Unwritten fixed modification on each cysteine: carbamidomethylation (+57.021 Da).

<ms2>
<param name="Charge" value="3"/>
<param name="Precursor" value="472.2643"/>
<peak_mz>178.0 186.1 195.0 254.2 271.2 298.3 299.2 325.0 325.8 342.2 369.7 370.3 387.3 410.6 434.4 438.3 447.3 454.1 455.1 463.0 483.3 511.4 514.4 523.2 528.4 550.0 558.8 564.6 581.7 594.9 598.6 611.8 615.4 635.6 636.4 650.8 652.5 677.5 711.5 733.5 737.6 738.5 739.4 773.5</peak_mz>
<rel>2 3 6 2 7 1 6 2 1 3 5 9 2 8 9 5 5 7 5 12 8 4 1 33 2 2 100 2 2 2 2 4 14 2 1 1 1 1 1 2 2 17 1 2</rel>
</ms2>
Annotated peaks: 186.1 b3, 299.2 b4, 342.2 a5, 369.7 y8++, 370.3 b5, 410.6 y13+++, 434.4 y14+++, 438.3 y9++, 483.3 b6, 511.4 y6-NH3, 523.2 y11++, 528.4 y6, 558.8 y12++, 615.4 y13++, 738.5 y8, 739.4 y8 13C
Candidates:
1. GGAIALGHPIGASGAR(+10) (99%)
Modified residues: a heavy SILAC label on R16
Chemical formula: C54[13C]6H101N17[15N]4O18
Mass error: -0.4 ppm
Explained intensity: 74%
Cleavages seen: 8 of 15
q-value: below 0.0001
From protein: Probable acetyl-CoA acyltransferase (SAV0354, Q99WM3)
Position in protein: 342-357
Stretches of unproven order: P9-I10, G11-R16

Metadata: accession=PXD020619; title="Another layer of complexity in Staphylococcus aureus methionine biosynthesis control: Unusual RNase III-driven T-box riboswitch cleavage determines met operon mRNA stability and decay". The sample material stems from Staphylococcus aureus subsp. aureus str. Newman. Sample details: strain: Newman; material: cells; medium: chemically defined medium without methionine; treatment: methionine addition after methionine deprivation; dose: 10 mM methionine. The proteins had been digested by trypsin. Fragment tolerance: 0.5 m/z.